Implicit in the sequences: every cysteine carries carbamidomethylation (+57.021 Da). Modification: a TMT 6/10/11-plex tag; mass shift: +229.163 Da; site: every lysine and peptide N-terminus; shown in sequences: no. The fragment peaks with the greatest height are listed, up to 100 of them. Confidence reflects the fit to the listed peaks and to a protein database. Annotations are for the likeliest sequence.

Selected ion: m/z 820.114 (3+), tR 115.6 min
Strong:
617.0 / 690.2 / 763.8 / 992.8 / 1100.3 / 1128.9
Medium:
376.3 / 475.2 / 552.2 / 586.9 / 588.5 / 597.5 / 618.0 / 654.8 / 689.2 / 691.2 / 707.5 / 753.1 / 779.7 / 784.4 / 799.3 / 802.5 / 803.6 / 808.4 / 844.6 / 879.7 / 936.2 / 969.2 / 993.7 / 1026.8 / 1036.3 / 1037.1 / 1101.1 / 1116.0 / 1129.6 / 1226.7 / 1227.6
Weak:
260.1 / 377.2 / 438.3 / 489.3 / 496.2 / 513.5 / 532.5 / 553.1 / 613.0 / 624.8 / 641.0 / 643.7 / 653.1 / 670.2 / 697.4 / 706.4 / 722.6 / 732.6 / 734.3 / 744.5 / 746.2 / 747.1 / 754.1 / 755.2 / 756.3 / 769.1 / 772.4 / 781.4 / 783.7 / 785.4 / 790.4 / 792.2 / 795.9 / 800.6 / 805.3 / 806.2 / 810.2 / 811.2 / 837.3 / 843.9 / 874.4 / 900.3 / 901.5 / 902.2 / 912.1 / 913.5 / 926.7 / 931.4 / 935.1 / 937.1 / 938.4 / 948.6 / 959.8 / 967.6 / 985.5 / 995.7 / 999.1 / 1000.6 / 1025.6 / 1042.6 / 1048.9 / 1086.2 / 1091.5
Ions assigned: y3 (260.1) | b5++ (438.3) | y5 (475.2) | y6 (588.5) | b8++ (617.0) | b4-H2O (744.5) | y8 (772.4) | b11++ (779.7) | b13++ (879.7) | b14++ (936.2) | b15++ (992.8) | b16++ (1036.3) | b17++ (1100.3) | b18++ (1128.9) | y12 (1226.7) | y12 iso1 (1227.6)
Match: RFQTIDIEPDIEALLSQGPS, 0.99
Chemical formula: C106[13C]4H177N26[15N]O36 | Matched intensity: 34% | Source protein: Glutathione peroxidase 1 (GPX1, P07203) | Protein positions: 182-201 | Protein's organism: Homo sapiens | Measured neutral mass: 2457.320 Da | Peptide ends: one end was not made by the enzyme

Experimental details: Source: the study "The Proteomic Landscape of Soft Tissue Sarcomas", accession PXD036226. The sample was taken from Homo sapiens. Sample conditions: material: formalin-fixed paraffin-embedded tumour tissue; clinical group: soft tissue sarcoma; mixed: 10 sarcoma patient samples plus pooled reference; fraction: high-pH fraction 04. Protease for the digest: trypsin. Spectra were recorded on Orbitrap Fusion Lumos using CID fragmentation. Expect fragment mass errors of up to 0.5 m/z.